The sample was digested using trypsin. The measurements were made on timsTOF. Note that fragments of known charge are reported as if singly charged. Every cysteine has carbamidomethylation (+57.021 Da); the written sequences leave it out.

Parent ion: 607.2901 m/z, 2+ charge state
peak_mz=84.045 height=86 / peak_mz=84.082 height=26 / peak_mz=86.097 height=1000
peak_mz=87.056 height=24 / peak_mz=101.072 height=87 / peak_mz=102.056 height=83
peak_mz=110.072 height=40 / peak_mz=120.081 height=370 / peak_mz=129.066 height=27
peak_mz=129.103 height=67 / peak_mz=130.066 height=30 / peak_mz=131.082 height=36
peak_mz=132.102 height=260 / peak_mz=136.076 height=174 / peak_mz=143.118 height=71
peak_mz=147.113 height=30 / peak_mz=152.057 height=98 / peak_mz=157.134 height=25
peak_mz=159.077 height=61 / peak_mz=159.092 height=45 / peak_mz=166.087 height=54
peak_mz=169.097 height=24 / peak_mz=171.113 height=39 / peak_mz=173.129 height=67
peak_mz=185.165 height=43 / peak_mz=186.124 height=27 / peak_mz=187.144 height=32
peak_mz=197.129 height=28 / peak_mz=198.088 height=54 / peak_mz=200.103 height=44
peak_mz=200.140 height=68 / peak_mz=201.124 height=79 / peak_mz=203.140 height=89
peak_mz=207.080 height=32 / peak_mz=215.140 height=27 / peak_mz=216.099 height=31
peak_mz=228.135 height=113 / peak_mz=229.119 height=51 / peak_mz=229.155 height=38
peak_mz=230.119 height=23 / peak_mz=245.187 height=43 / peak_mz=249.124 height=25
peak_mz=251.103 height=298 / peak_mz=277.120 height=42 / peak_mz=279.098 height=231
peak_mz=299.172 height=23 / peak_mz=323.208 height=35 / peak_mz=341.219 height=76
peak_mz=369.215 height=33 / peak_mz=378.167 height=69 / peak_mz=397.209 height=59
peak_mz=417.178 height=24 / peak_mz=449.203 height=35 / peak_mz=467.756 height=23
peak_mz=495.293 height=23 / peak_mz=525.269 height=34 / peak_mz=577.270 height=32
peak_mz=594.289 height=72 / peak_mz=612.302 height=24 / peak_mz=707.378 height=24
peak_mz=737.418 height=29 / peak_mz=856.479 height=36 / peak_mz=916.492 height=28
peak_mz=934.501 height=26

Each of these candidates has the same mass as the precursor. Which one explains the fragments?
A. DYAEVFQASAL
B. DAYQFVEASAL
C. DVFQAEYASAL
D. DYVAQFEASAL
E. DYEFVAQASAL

Answer: D

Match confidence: 0.99
Annotated peaks:
* 86.10 = imm L/I
* 120.08 = imm F
* 251.10 = a2+
* 132.10 = y1+
* 279.10 = b2+
* 136.08 = imm Y
* 203.14 = y2+
* 101.07 = imm Q
* 84.05 = imm E-H2O
* 102.06 = imm E
* 143.12 = int VA-CO
* 378.17 = b3+
* 159.08 = int AS
* 200.10 = int AQ
* 277.12 = int FE
* 171.11 = int VA
* 131.08 = int AS-CO
* 449.20 = b4+
* 249.12 = int FE-CO
* 299.17 = int VAQ